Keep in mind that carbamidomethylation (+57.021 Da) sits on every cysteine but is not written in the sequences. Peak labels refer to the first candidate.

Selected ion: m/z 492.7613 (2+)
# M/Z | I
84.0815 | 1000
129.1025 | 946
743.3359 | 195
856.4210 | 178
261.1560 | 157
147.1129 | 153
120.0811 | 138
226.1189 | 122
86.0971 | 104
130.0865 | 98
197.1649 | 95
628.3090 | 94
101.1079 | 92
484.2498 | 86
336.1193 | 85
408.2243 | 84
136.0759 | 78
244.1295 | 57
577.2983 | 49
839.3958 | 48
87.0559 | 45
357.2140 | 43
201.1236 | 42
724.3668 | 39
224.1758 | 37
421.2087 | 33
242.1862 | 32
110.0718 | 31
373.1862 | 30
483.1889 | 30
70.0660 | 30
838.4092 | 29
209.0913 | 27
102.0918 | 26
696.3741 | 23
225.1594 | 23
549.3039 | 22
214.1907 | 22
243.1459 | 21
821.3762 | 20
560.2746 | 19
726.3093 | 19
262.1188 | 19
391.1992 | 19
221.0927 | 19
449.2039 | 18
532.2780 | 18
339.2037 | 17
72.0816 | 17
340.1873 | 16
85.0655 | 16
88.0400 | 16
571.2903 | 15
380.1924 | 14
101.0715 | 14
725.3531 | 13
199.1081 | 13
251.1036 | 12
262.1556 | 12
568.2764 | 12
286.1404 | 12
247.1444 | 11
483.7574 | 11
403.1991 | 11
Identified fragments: 84.0815 = immonium K-17, 129.1025 = y1-18, 743.3359 = y6, 856.4210 = y7, 261.1560 = y2, 147.1129 = y1, 120.0811 = immonium F, 86.0971 = immonium L/I, 130.0865 = y1-17, 628.3090 = y5, 101.1079 = a1, 484.2498 = precursor-17^2, 336.1193 = DGY internal, 408.2243 = y3, 136.0759 = immonium Y, 244.1295 = y2-17, 577.2983 = b5, 839.3958 = y7-17, 87.0559 = immonium N, 357.2140 = b3, 724.3668 = b6, 224.1758 = b2-18, 242.1862 = b2, 483.1889 = DGYF internal, 838.4092 = b7, 696.3741 = a6, 225.1594 = b2-17, 549.3039 = a5, 214.1907 = a2, 243.1459 = y2-18, 821.3762 = b7-17, 560.2746 = b5-17, 726.3093 = y6-17, 262.1188 = FN internal, 391.1992 = y3-17, 221.0927 = GY internal, 449.2039 = LDGY internal, 339.2037 = b3-18, 340.1873 = b3-17, 88.0400 = immonium D, 571.2903 = y4, 199.1081 = b4-17^2, 262.1556 = y2+i, 286.1404 = LDG internal, 483.7574 = precursor-18^2
Sequence: KLDGYFNK
Match confidence: almost certain
Mods: none
Formula: C46H69N11O13
Mass error: +0.4 ppm
Matched intensity: 88%
Bonds covered: 7 of 7
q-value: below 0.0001
Observed mass: 983.508 Da

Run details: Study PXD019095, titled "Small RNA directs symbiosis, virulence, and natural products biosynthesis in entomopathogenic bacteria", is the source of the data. The sample was prepared from Photorhabdus laumondii. The digestion used trypsin. MS/MS acquired on Q Exactive.